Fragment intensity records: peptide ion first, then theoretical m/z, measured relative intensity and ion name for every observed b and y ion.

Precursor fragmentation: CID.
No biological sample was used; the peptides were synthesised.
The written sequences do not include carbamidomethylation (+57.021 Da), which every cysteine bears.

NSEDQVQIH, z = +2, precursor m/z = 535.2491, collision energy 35
156.077 70 y(1)
202.082 380 b(2)
269.161 220 y(2)
331.125 250 b(3)
370.190 30 y(6)²⁺
397.219 699 y(3)
434.712 70 y(7)²⁺
446.152 190 b(4)
478.228 420 y(8)²⁺
496.288 579 y(4)
574.210 150 b(5)
624.346 260 y(5)
673.279 300 b(6)
739.373 999 y(6)
801.337 80 b(7)
868.416 759 y(7)
914.421 80 b(8)
955.448 20 y(8)

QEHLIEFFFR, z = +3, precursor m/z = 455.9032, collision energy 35
175.119 61 y(1)
235.132 171 y(3)²⁺
254.629 24 b(4)²⁺
308.666 524 y(4)²⁺
311.171 268 b(5)²⁺
322.187 634 y(2)
373.187 207 y(5)²⁺
375.693 317 b(6)²⁺
395.167 61 b(3)
429.729 146 y(6)²⁺
449.227 97 b(7)²⁺
469.256 975 y(3)
486.271 37 y(7)²⁺
508.251 256 b(4)
522.761 61 b(8)²⁺
554.801 49 y(8)²⁺
616.324 999 y(4)
619.322 61 y(9)²⁺
621.336 207 b(5)
745.367 853 y(5)
750.378 195 b(6)
858.451 24 y(6)
897.446 61 b(7)

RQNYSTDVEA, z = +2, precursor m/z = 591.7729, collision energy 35
219.098 80 y(2)
285.167 10 b(2)
318.166 20 y(3)
399.210 30 b(3)
433.193 80 y(4)
482.728 300 b(8)²⁺
534.241 90 y(5)
547.249 999 b(9)²⁺
562.273 90 b(4)
621.273 40 y(6)
649.305 50 b(5)
750.353 60 b(6)
784.336 10 y(7)
865.380 140 b(7)
964.448 569 b(8)

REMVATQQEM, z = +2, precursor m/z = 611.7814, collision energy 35
279.101 50 y(2)
286.151 20 b(2)
407.159 140 y(3)
408.705 20 b(7)²⁺
417.191 100 b(3)
472.735 90 b(8)²⁺
516.260 400 b(4)
535.218 120 y(4)
537.256 999 b(9)²⁺
587.297 400 b(5)
636.266 230 y(5)
688.345 300 b(6)
707.303 230 y(6)
806.371 70 y(7)
816.403 380 b(7)
937.412 20 y(8)
944.462 300 b(8)
1073.504 110 b(9)

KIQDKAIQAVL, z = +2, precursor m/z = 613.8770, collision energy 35
231.170 20 y(2)
242.186 40 b(2)
342.706 20 b(6)²⁺
370.245 90 b(3)
371.745 10 y(7)²⁺
399.248 30 b(7)²⁺
429.258 20 y(8)²⁺
430.266 30 y(4)
463.277 90 b(8)²⁺
485.272 160 b(4)
498.795 240 b(9)²⁺
543.350 30 y(5)
548.330 999 b(10)²⁺
549.830 40 y(10)²⁺
684.404 70 b(6)
742.482 80 y(7)
797.488 140 b(7)
857.509 30 y(8)
925.547 80 b(8)
985.568 50 y(9)
996.584 40 b(9)
1098.652 60 y(10)

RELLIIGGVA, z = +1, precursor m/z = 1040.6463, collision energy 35
399.235 70 b(3)
512.319 139 b(4)
529.334 23 y(6)
625.403 256 b(5)
738.487 232 b(6)
755.503 35 y(8)
795.509 267 b(7)
852.530 360 b(8)
951.599 999 b(9)

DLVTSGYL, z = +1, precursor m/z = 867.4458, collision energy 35
429.234 40 b(4)
439.219 30 y(4)
516.266 20 b(5)
540.266 180 y(5)
573.288 110 b(6)
639.335 50 y(6)
736.351 999 b(7)
752.419 10 y(7)